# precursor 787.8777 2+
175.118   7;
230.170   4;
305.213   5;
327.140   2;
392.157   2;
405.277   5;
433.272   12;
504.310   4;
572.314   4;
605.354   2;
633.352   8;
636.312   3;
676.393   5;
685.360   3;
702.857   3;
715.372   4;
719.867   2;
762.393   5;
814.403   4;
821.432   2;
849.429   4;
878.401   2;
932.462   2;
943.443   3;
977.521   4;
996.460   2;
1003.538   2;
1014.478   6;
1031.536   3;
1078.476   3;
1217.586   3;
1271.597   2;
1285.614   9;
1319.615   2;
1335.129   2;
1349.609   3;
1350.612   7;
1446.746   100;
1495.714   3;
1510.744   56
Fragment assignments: 175.12 (y1 +R); 433.27 (b1 +(+304.21)-Q); 504.31 (b2 +A); 633.35 (b3 +E); 762.39 (b4 +E); 849.43 (b5 +S); 996.46 (b6 +M(+15.99)); 392.16 (y3-17); 878.40 (y8-64); 1078.48 (y10-64); 932.46 (b6-64); 1031.54 (b7-64); 405.28 (a1); 605.35 (a3); 821.43 (a5); 305.21 (whole tag)
Top candidate: (+304.21)-QAEESM(+15.99)VASM(+15.99)R
Conf.: almost certain, 99%
Calculated mass: 1573.7401 Da
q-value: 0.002
Protein: ADP-ribosylation factor GTPase-activating protein 2 (Arfgap2, Q99K28)
Order not shown by the fragments: V7-M10

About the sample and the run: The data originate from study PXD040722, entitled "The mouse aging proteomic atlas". Organism: Mus musculus. Recorded for this sample: strain: C57BL/6J; genotype: wild type; mixed in run: ages 6, 15, 24 and 30 months. Peptides were produced with trypsin as the protease. Run on Orbitrap Fusion Lumos.